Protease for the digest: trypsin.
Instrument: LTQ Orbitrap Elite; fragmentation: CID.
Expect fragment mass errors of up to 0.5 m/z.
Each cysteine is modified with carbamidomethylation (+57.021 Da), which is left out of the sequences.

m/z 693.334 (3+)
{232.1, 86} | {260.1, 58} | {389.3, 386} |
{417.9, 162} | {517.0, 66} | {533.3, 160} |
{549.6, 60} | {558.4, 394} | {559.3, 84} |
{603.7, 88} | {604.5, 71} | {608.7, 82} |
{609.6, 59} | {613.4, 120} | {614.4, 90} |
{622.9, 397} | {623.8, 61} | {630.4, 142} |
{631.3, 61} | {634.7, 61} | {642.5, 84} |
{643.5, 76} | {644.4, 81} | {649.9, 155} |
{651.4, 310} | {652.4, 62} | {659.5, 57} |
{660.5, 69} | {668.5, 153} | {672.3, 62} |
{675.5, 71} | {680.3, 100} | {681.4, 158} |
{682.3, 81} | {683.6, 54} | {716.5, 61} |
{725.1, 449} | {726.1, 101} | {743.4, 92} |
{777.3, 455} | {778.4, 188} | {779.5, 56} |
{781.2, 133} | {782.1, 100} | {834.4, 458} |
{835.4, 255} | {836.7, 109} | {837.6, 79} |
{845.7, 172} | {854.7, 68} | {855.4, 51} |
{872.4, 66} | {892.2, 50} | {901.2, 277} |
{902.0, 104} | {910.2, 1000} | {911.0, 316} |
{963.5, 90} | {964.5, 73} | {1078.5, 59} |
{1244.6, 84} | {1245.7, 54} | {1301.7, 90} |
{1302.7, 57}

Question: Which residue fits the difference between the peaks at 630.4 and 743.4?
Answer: The spacing comes out at 113.0. That corresponds to leucine or isoleucine (L/I), residue mass 113.1.

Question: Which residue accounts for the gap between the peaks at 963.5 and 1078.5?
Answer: That is a gap of 115.0, so it matches aspartate (D) (residue mass 115.0).

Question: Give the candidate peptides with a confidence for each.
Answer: CVEQIIEKDEGPFYTHL
Confidence in the match: 0.99

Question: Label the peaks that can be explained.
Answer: 232.1 [a2+] | 260.1 [b2+] | 389.3 [b3+ or y6++] | 417.9 [y7++] | 533.3 [y4+] | 558.4 [b9++] | 603.7 [y10++] | 622.9 [b10++] | 630.4 [b5+] | 631.3 [b5+ isotope] | 642.5 [b11-H2O++] | 649.9 [b16+++] | 651.4 [b11++] | 659.5 [y11-H2O++] | 668.5 [y11++] | 680.3 [y5+] | 725.1 [y12++] | 743.4 [b6+] | 777.3 [y6+] | 778.4 [y6+ isotope] | 834.4 [y7+] | 835.4 [y7+ isotope] | 836.7 [y14-H2O++] | 845.7 [y14++] | 872.4 [b7+] | 901.2 [y15-H2O++] | 910.2 [y15++] | 963.5 [y8+] | 1078.5 [y9+] | 1244.6 [b10+] | 1245.7 [b10+ isotope] | 1301.7 [b11+] | 1302.7 [b11+ isotope]

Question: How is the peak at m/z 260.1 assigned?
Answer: Assignment for m/z 260.1: b2+, i.e. the first 2 residues (CV), charge 1+.